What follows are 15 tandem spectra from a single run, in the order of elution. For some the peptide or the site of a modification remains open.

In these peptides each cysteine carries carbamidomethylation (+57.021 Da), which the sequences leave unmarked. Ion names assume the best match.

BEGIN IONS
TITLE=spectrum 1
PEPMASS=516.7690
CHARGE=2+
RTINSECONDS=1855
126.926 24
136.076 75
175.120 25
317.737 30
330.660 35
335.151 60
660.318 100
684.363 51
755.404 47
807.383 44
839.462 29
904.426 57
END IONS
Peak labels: y1 (175.120), y2 (335.151), y5 (660.318), y5(2+) (330.660), y6 (807.383), y7 (904.426)
Interpretation: KPFPIDCR
Reliability: 95%
Runners-up: none close
Formula: C46H73N13O12S

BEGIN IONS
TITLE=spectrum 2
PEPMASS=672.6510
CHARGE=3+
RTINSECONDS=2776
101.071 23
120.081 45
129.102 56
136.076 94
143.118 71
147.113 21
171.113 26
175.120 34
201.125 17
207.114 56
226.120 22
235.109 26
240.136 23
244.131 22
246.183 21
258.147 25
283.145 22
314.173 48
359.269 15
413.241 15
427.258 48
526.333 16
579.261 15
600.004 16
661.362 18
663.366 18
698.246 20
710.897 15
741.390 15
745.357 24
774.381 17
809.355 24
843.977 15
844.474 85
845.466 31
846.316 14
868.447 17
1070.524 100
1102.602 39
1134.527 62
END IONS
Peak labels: y1 (175.120), y4 (579.261), y6 (809.355), y9 (1134.527), b2 (171.113), b3 (258.147), y6-CH4SO (745.357), y9-CH4SO (1070.524), b3-H2O (240.136), a2 (143.118), immonium Q (101.071), immonium F (120.081), immonium Y (136.076)
Interpretation: GLSFYADKPEVTEEQM[Oxidation]R
Reliability: 90%
Runners-up: none close
Formula: C87H134N22O31S

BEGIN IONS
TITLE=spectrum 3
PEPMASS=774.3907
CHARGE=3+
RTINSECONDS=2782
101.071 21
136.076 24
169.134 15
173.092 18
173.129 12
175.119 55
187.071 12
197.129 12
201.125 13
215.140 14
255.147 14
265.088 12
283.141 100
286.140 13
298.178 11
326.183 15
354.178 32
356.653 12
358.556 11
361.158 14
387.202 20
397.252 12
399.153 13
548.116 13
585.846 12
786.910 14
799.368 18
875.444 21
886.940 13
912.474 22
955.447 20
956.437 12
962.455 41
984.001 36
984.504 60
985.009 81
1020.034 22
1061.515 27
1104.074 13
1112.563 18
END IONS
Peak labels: -
Interpretation: none found

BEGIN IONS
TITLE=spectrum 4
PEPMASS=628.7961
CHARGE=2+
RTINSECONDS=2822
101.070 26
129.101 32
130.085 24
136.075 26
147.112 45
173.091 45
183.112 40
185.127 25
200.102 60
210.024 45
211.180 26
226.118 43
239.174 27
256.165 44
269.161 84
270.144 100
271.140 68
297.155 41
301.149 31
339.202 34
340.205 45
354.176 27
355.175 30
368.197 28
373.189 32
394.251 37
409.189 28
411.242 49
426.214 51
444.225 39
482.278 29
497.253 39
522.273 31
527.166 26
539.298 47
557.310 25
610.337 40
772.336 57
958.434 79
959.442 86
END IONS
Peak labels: -
Interpretation: not identified

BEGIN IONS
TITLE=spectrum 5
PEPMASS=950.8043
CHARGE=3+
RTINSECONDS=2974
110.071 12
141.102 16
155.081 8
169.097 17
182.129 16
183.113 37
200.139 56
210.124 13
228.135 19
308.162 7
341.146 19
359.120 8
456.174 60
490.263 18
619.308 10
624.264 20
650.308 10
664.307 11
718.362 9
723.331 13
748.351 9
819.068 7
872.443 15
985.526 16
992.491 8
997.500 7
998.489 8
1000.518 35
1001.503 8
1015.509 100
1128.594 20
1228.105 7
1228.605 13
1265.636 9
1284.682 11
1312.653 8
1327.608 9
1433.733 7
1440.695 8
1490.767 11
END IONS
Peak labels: y4 (490.263), y5 (619.308), y6 (748.351), y9 (1015.509), y10 (1128.594), y13 (1433.733), y14 (1490.767), y19(2+) (1000.518), y24(2+) (1228.105), b2 (228.135), y9-H2O (997.500), y9-NH3 (998.489), b2-H2O (210.124), b3-NH3 (308.162), b8-H2O (718.362), a2 (200.139), internal-PA-CO (141.102), internal-PG (155.081), internal-PA (169.097), internal-PGGE (341.146), internal-GGED (359.120), internal-PGGED (456.174), immonium H (110.071), y24(2+) M+1 (1228.605)
Interpretation: QVPAPGGEDPAVNQGPAHLPGLEESQQK
Reliability: 90%
Runners-up: none close
Formula: C122H192N36O43

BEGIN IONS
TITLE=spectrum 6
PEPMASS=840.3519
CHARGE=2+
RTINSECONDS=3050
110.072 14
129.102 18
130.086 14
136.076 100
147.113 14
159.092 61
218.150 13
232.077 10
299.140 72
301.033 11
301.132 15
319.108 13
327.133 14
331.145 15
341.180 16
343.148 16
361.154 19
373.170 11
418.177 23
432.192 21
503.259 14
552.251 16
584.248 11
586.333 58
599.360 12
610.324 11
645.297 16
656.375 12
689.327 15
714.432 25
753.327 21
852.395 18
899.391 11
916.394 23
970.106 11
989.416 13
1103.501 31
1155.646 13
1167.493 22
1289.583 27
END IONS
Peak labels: y1 (147.113), y2 (218.150), y6 (753.327), y7 (916.394), y10 (1167.493), y10(2+) (584.248), b2 (327.133), y1-H2O (129.102), y1-NH3 (130.086), y6-CH4SO (689.327), y7-CH4SO (852.395), y10-CH4SO(2+) (552.251), a2 (299.140), internal-HY (301.132), immonium H (110.072), immonium Y (136.076), immonium W (159.092)
Interpretation: YYWGGHYSWDM[Oxidation]AK
Reliability: 98%
Runners-up: none close
Formula: C80H98N18O21S

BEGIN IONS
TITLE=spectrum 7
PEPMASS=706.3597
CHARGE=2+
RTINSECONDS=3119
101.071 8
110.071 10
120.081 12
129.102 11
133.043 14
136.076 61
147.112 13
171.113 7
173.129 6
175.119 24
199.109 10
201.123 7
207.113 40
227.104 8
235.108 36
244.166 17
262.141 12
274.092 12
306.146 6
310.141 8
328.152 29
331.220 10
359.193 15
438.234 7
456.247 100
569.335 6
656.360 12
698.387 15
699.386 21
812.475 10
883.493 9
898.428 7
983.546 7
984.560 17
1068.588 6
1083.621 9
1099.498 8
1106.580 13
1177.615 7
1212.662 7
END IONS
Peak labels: -
Interpretation: unidentified

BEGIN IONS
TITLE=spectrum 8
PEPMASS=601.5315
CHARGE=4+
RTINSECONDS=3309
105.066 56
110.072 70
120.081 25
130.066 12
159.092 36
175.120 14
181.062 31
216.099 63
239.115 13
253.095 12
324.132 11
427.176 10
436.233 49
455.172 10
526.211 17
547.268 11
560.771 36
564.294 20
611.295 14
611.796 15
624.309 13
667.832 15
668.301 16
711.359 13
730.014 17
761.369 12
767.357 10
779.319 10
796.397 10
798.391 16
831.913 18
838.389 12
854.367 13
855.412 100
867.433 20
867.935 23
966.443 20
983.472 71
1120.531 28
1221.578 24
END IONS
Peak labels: y1 (175.120), y4 (436.233), y5 (564.294), y6 (711.359), y7 (798.391), y8 (855.412), y9 (983.472), y10 (1120.531), y10(2+) (560.771), y11 (1221.578), y11(2+) (611.295), y12(2+) (667.832), y14(2+) (796.397), y15(2+) (831.913), y16(2+) (867.433), y17(3+) (624.309), y20(3+) (730.014), b2 (216.099), y5-NH3 (547.268), y8-NH3 (838.389), y9-NH3 (966.443), internal-TH (239.115), internal-DH (253.095), internal-ADH (324.132), internal-MADH (455.172), immonium H (110.072), immonium F (120.081), immonium W (159.092), y11(2+) M+1 (611.796), y16(2+) M+1 (867.935)
Interpretation: SQMADHAAAWLTHQGSFQGGFR
Reliability: 99%
Runners-up: none close
Formula: C105H151N33O31S

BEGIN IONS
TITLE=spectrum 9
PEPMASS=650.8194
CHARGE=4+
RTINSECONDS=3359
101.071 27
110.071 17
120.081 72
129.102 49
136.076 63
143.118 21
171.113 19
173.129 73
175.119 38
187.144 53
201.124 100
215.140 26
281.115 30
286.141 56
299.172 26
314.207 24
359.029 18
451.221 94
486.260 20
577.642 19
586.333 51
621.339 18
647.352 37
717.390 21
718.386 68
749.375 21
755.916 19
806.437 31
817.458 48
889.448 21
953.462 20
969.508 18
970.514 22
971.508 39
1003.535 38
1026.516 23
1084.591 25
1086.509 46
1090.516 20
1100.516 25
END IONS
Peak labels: y1 (175.119), y8 (953.462), y9 (1090.516), y13(3+) (486.260), y8-CH4SO (889.448), y9-CH4SO (1026.516), b2-H2O(2+) (120.081), b6-H2O (621.339), a1 (101.071), immonium H (110.071)
Interpretation: QKPDGIFNEDGPVIHQEM[Oxidation]IGGFR
Reliability: 60%
Runners-up: something else, 40%

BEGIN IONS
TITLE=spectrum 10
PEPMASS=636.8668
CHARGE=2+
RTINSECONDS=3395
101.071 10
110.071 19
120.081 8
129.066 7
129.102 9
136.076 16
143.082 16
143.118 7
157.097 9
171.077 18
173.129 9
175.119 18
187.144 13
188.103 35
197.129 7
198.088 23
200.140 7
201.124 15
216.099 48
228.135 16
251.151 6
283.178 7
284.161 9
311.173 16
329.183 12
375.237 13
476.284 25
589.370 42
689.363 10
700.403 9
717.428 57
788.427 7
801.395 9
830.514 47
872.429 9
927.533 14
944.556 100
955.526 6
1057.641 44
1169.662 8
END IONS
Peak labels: y1 (175.119), y6 (717.428), y7 (830.514), y8 (944.556), y9 (1057.641), b2 (216.099), b3 (329.183), y6-NH3 (700.403), y8-NH3 (927.533), b2-H2O (198.088), b3-H2O (311.173), a1 (101.071), a2 (188.103), internal-SL-CO (173.129), internal-AK (200.140), internal-SL (201.124), internal-LN (228.135)
Interpretation: QSLNLTEIAKR
Reliability: 70%
Runners-up: something else, 30%

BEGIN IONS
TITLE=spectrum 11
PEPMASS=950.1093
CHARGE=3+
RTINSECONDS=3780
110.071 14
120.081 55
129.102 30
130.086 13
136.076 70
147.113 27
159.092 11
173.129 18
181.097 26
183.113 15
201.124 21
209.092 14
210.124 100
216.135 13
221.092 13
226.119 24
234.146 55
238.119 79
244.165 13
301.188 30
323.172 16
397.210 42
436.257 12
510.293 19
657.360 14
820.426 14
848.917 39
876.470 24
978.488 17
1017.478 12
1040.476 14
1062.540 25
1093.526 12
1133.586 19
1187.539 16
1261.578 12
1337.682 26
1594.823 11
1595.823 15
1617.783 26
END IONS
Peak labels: -
Interpretation: unassigned

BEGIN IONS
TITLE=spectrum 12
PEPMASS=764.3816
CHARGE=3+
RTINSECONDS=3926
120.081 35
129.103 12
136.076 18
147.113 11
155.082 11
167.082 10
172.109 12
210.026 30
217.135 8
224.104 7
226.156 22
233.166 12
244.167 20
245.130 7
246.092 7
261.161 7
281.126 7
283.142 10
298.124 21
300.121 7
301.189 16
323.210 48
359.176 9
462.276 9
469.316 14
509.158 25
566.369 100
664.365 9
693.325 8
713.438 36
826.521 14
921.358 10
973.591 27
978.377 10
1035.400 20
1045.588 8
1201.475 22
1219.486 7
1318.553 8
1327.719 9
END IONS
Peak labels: -
Interpretation: no confident match

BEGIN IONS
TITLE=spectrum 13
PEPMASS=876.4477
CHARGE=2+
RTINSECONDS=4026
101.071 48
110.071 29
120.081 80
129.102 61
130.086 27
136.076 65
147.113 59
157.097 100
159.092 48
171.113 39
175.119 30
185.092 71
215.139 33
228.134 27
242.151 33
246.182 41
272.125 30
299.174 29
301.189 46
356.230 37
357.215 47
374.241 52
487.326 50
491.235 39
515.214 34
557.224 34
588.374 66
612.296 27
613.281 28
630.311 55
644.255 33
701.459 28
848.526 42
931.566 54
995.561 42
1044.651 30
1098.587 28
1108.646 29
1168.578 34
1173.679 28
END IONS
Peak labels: y1 (147.113), y2 (246.182), y3 (374.241), y4 (487.326), y5 (588.374), y6 (701.459), y7 (848.526), y8 (995.561), y9 (1108.646), b2 (185.092), b3 (272.125), b5 (515.214), b6 (644.255), y1-H2O (129.102), y1-NH3 (130.086), y3-H2O (356.230), y3-NH3 (357.215), y8-CH4SO (931.566), y9-CH4SO (1044.651), a2 (157.097), internal-LT (215.139), internal-QV (228.134), internal-IQ (242.151), internal-PSNEE (557.224), immonium Q (101.071), immonium F (120.081)
Interpretation: SPSNEEIM[Oxidation]FLTIQVK
Reliability: 99%
Runners-up: none close
Formula: C77H126N18O26S

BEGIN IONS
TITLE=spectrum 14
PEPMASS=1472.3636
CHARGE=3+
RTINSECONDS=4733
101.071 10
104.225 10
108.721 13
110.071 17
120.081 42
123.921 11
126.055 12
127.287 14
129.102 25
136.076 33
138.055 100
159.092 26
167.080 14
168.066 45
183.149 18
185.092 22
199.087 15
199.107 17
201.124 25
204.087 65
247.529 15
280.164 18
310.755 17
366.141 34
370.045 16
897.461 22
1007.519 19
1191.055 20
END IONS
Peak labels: -
Interpretation: unknown

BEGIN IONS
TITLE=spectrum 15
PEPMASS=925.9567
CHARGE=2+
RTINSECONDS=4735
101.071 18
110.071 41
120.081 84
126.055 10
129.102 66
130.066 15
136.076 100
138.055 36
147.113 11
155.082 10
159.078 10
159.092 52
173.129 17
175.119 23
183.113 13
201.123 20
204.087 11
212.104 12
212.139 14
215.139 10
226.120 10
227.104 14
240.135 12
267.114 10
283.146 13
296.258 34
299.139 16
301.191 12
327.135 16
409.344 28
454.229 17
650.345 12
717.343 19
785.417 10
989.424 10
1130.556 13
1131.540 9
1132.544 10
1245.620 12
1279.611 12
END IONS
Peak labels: -
Interpretation: unassigned

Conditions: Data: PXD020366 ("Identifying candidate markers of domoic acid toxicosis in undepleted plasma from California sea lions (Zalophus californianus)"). The sample under study is from Zalophus californianus. Sample details: material: plasma, undepleted. Digestion enzyme: trypsin. Acquisition was done on Orbitrap Fusion Lumos.